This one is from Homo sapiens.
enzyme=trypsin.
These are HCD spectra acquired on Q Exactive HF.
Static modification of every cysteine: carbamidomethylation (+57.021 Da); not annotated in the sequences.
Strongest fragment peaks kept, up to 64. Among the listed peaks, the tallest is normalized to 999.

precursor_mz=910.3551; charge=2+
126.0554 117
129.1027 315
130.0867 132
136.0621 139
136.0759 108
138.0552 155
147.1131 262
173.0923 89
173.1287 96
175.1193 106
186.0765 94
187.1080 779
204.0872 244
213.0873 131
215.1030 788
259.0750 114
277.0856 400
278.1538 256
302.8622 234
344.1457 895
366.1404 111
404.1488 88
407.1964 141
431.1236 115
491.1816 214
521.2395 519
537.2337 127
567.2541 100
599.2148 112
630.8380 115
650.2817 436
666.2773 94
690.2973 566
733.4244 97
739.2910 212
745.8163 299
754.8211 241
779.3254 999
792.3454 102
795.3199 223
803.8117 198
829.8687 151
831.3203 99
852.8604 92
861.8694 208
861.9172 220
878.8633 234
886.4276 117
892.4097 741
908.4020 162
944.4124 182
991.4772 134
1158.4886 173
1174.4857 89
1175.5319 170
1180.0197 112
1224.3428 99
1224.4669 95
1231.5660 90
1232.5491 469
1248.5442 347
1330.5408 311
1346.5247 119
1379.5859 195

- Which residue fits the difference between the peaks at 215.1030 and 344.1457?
  The interval measures 129.0427 and matches glutamate (E), residue mass 129.0426.

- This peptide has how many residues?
  Number of residues: 15.

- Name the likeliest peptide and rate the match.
  DVEM[+15.9949]GNS[+79.9663]VIEENEMK
Probability correct: 90%

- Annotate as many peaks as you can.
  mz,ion
147.1131,y1
278.1538,y2
407.1964,y3
521.2395,y4
650.2817,y5
779.3254,y6
892.4097,y7
991.4772,y8
215.1030,b2
344.1457,b3
491.1816,b4
129.1027,y1-H2O
130.0867,y1-NH3
1231.5660,y11-H3PO4
187.1080,a2
259.0750,int. EM[+15.9949]-H2O
277.0856,int. EM[+15.9949]